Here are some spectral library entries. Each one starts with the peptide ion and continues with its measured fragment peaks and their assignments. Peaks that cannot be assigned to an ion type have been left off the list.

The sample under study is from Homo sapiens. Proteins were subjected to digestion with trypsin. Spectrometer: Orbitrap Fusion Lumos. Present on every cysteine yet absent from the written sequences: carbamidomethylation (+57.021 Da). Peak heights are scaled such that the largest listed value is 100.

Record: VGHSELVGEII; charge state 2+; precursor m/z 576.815
110.070 28 immonium H
129.101 32 a2
132.101 29 y1
245.185 31 y2
454.722 8 b9²⁺
510.228 12 b5
605.305 8 b6-H2O
623.314 45 b6
694.387 8 a7
704.380 13 b7-H2O
722.382 34 b7
779.405 32 b8
880.452 17 a9
890.434 17 b9-H2O
908.443 100 b9
1021.525 13 b10
Reliability: 0.99

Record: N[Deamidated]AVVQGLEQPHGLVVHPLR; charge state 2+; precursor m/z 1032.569
175.119 32 y1
286.139 28 b3
385.207 18 b4
385.259 36 y3
522.316 20 y4
683.368 16 b7
776.432 21 y14²⁺
812.425 18 b8
890.559 25 y8
1024.038 23 prec-NH3²⁺
1124.675 100 y10
1252.727 25 y11
1381.760 27 y12
1551.894 63 y14
1662.897 22 y15-NH3
1679.907 34 b16
Reliability: 0.95

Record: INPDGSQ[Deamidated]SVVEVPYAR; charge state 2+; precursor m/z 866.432
175.118 100 y1
506.270 61 y4
734.387 33 y6
752.866 38 y14²⁺
753.361 43 y14²⁺ isotope
833.450 64 y7
1019.546 71 y9
1292.642 51 y12
1504.723 39 y14
Reliability: 0.95